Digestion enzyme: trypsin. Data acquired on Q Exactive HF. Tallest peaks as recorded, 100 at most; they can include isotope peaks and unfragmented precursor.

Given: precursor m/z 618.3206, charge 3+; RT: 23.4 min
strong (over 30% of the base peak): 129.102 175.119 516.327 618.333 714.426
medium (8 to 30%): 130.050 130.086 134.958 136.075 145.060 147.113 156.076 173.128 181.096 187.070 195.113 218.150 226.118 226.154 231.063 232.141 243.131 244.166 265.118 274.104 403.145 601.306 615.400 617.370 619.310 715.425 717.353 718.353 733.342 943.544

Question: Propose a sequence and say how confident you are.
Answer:
- SGEELHKETQPTGKVGR [very strong, 99%]

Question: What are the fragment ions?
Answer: 145.060 [b2+] | 175.119 [y1+] | 232.141 [y2+] | 274.104 [b3+] | 403.145 [b4+] | 516.327 [y5+] | 714.426 [y7+] | 715.425 [y7+ iso1]